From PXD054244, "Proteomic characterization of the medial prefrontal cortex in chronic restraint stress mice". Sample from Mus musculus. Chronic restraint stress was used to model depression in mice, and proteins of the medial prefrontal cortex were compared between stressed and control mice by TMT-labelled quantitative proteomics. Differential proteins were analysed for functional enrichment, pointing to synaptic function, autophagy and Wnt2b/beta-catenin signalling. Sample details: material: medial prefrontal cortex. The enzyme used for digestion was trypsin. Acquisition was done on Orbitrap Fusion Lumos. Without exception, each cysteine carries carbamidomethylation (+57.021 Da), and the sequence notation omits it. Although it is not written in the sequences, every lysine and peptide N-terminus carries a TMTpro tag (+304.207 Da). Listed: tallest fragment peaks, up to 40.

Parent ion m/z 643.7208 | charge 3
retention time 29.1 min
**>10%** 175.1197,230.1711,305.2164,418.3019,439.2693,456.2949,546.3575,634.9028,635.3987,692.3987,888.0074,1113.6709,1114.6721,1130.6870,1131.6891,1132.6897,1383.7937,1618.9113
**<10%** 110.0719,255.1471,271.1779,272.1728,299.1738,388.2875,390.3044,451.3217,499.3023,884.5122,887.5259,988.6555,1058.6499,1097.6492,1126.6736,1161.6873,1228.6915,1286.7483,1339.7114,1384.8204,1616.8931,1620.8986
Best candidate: IQPPEKEGGLPR
Confidence: confident
Elemental formula: C74[13C]14H147N19[15N]4O24; Calculated monoisotopic mass: 1928.1340 Da; Mass error: +3.4 ppm; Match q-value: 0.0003; Protein: Plasma membrane calcium-transporting ATPase 4 (Atp2b4, Q6Q477); Protein positions: 519-530; Protein's organism: Mus musculus; Precursor neutral mass: 1928.141 Da; Residues the ladder does not order: P4-E7, G8-L10
Peak identities: 175.1197: y1, 255.1471: y2-NH3, 272.1728: y2, 305.2164: intact tag, 390.3044: a1, 418.3019: b1, 499.3023: y5, 546.3575: b2, 692.3987: y10 2+, 1286.7483: y9, 1383.7937: y10